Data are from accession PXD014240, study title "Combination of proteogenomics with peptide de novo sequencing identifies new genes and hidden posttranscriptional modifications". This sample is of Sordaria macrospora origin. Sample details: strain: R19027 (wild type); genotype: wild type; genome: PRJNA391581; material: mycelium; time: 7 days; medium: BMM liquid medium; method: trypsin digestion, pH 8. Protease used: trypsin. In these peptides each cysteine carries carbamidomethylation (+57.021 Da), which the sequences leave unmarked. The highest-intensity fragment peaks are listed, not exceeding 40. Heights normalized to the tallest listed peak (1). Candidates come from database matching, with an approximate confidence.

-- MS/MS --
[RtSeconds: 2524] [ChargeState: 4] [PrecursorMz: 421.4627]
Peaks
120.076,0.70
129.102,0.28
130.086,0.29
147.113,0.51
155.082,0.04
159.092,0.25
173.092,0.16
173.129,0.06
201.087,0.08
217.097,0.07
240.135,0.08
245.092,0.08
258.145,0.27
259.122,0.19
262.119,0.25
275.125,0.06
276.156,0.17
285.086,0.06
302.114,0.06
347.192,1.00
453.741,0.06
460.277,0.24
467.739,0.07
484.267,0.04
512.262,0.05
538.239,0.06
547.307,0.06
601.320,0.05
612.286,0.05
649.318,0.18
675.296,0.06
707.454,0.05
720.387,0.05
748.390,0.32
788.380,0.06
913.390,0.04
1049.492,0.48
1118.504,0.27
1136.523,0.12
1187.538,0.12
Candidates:
1. FNLHHVWDSSIAEK (confidence 0.99)
Calculated monoisotopic mass: 1681.8213 Da
Precursor mass error: +0.3 ppm
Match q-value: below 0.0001
Source protein: Nuclease S1 (SMACR_01596, A0A8S8ZWP7)
Location: 166-179
Measured neutral mass: 1681.822 Da
Fragment annotation: 347.192 is y3, 147.113 is y1, 1049.492 is b8, 748.390 is b6, 130.086 is y1-NH3, 129.102 is y1-H2O, 258.145 is y2-H2O, 262.119 is b2, 159.092 is immonium W, 460.277 is y4, 649.318 is b5, 276.156 is y2, 173.092 is internal AE-CO, 1136.523 is b9, 201.087 is internal AE, 245.092 is b2-NH3, 467.739 is b7++, 538.239 is internal HVWD, 302.114 is internal WD, 547.307 is y5, 275.125 is internal HH, 612.286 is b10++, 512.262 is b4, 484.267 is a4